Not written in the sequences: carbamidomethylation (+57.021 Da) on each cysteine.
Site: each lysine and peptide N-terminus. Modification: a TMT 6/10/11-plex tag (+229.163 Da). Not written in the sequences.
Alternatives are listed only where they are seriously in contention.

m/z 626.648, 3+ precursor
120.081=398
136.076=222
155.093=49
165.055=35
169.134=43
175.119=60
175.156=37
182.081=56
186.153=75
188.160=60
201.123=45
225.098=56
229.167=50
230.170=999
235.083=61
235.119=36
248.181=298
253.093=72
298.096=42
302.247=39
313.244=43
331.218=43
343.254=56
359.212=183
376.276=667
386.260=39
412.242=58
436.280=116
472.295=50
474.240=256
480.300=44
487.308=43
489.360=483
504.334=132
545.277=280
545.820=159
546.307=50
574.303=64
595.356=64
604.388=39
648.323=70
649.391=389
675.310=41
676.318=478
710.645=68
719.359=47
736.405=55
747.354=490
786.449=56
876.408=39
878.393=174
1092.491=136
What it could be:
#1 EDAMAMVDHCLK: 99%
Molecular formula: C73[13C]8H134N18[15N]2O24S3
Monoisotopic mass: 1876.9251 Da
Share of listed intensity explained: 64%
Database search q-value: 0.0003
Residues the ladder does not order: V7-D8
Matched peaks: {"230.170": "intact tag", "376.276": "y1", "747.354": "b5", "489.360": "y2", "676.318": "b4", "649.391": "y3", "545.277": "b3", "474.240": "b2", "359.212": "b1", "878.393": "b6", "1092.491": "b8", "253.093": "int DH", "648.323": "a4", "786.449": "y4", "225.098": "int DH-CO", "719.359": "a5", "331.218": "a1", "298.096": "int HC"}

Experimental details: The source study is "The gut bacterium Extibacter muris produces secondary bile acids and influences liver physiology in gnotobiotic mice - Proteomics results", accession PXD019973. Source organism: Mus musculus. Experimental condition: material: liver. The protease used was trypsin. The measurements were made on Q Exactive HF.